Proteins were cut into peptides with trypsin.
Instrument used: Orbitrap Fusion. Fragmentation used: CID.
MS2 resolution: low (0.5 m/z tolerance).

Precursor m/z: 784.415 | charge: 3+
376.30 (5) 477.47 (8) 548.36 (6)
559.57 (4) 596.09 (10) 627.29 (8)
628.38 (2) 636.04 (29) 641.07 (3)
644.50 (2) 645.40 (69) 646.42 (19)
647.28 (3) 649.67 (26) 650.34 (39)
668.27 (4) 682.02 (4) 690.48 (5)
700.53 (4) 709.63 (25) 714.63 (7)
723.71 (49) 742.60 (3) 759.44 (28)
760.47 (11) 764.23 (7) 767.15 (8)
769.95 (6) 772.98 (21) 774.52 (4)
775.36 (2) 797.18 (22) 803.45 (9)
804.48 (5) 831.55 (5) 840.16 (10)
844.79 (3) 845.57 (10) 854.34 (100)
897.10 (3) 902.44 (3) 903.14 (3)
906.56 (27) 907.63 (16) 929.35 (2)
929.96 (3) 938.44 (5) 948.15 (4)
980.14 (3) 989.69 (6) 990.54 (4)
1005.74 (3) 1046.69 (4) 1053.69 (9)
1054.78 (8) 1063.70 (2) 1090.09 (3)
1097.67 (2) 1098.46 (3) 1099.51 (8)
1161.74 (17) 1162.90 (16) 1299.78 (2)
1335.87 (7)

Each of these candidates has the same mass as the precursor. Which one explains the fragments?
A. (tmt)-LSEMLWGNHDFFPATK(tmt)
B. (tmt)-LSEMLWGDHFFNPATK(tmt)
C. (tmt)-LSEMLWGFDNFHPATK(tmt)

Choice B, (tmt)-LSEMLWGDHFFNPATK(tmt). For the b and y ions, the match counts are 19 for A, 24 for B and 17 for C.

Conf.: 99%
Matched peaks: y1 = 376.30, y2 = 477.47, y3 = 548.36, y8++ = 596.09, y4-H2O = 627.29, y4 = 645.40, y4 isotope = 646.42, b9++ = 649.67, y10++ = 682.02, b4 = 690.48, b10++ = 723.71, y5 = 759.44, y5 isotope = 760.47, b11++ = 797.18, b5 = 803.45, b5 isotope = 804.48, y12++ = 831.55, b12++ = 854.34, y13++ = 897.10, b13++ = 902.44, y6 = 906.56, y6 isotope = 907.63, b6 = 989.69, b6 isotope = 990.54, b7 = 1046.69, y7 = 1053.69, y7 isotope = 1054.78, b8 = 1161.74, b8 isotope = 1162.90